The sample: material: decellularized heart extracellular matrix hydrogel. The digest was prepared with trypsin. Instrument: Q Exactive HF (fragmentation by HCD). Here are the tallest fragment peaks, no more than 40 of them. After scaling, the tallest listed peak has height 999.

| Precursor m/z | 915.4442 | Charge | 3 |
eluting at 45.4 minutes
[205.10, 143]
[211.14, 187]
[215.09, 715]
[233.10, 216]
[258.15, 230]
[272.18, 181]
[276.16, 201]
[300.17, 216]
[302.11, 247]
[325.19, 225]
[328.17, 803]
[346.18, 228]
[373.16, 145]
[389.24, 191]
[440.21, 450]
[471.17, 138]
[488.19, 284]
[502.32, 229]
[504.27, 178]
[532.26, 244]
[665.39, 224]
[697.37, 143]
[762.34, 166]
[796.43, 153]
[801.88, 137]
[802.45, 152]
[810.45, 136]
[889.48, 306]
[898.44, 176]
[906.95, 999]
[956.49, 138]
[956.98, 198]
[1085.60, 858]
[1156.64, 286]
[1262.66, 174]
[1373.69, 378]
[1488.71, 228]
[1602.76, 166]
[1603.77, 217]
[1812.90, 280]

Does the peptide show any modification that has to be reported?
Yes: carbamidomethylation on C13.

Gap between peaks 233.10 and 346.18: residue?
Difference 113.08, in line with leucine or isoleucine (L/I) (residue mass 113.08).

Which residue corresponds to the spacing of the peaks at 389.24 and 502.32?
A difference of 113.08 is observed; it matches leucine or isoleucine (L/I), residue mass 113.08.

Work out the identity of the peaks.
  276.16 y2 +EK
  389.24 y3 +I
  502.32 y4 +L
  665.39 y5 +Y
  802.45 y6 +H
  889.48 y7 +S
  1085.60 y9 +PV
  1156.64 y10 +A
  1373.69 y12 +GC(cam)
  1488.71 y13 +D
  1602.76 y14 +N
  801.88 y14^2
  1812.90 y16 +PL
  906.95 y16^2
  956.49 y17^2 +V
  233.10 b2 +MT
  346.18 b3 +L
  532.26 b4 +W
  258.15 y2-18
  898.44 y16-17^2
  215.09 b2-18
  328.17 b3-18
  205.10 a2
  504.27 a4
  211.14 int. PL
  272.18 int. LW-28
  300.17 int. LW
  302.11 int. WD
  325.19 int. PLN
  373.16 int. WW
  440.21 int. PLND
  488.19 int. WWD
  697.37 int. PVSHYL
  956.98 y17^2 13C
  1603.77 y14 13C

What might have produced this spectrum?
* MTLWWDVPLNDGC(cam)APVSHYLIEK [almost certain]